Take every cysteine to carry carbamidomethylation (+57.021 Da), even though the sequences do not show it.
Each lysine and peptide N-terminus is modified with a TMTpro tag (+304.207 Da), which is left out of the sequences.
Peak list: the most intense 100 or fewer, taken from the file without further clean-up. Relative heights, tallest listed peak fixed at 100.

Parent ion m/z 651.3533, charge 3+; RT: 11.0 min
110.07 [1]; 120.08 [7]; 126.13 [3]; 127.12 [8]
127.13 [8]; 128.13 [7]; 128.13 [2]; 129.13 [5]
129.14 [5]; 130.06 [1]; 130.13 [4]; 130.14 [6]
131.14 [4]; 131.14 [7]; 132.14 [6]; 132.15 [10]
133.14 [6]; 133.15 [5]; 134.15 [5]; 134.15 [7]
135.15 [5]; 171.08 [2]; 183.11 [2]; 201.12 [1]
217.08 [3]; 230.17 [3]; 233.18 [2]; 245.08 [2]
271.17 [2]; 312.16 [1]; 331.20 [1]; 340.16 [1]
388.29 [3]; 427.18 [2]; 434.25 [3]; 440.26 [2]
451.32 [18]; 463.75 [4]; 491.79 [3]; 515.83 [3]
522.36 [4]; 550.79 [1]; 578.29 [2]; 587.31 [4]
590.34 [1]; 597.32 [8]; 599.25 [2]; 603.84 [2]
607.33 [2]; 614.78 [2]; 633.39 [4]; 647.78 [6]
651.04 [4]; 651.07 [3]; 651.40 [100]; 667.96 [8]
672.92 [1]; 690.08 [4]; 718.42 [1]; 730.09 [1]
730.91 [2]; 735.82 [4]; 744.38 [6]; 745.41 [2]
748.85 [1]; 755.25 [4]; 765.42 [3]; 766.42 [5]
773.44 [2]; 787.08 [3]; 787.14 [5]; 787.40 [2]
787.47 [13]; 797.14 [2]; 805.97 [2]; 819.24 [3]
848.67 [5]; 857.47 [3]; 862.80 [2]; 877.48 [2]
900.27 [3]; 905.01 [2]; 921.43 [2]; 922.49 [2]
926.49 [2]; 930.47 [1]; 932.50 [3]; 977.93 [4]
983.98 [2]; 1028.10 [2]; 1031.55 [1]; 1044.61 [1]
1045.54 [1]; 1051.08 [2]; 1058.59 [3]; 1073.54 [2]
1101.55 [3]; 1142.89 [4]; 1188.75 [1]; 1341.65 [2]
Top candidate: EYFLSEIDEAK [99%]
Modified residues: only the fixed ones
Monoisotopic mass: 1951.0436 Da
Explained intensity: 38%
Source protein: Kelch-like protein 41 (KLHL41, O60662)
Observed mass: 1951.038 Da
Annotation:
| m/z | ion |
|---|---|
| 451.32 | y1+ +K |
| 522.36 | y2+ +A |
| 766.42 | y4+ +DE |
| 440.26 | y5++ +I |
| 434.25 | b1+ +E |
| 597.32 | b2+ +Y |
| 744.38 | b3+ +F |
| 857.47 | b4+ +L |
| 1073.54 | b6+ +SE |
| 633.39 | y3-H2O+ |
| 926.49 | b5-H2O+ |
| 1045.54 | a6+ |
| 120.08 | immonium F |
| 126.13 | reporter |
| 127.12 | reporter |
| 127.13 | reporter |
| 128.13 | reporter |
| 128.13 | reporter |
| 129.13 | reporter |
| 129.14 | reporter |
| 130.13 | reporter |
| 130.14 | reporter |
| 131.14 | reporter |
| 131.14 | reporter |
| 132.14 | reporter |
| 132.15 | reporter |
| 133.14 | reporter |
| 133.15 | reporter |
| 134.15 | reporter |
| 134.15 | reporter |
| 135.15 | reporter |

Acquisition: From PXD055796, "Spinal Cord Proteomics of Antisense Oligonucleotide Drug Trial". Source organism: Homo sapiens. Experimental condition: run type: fraction series; material: spinal cord tissue; extract: high-pH reversed-phase peptide fraction; fraction: 62. Enzyme used for proteolysis: trypsin. Mass spectrometer Orbitrap Astral, fragmentation HCD.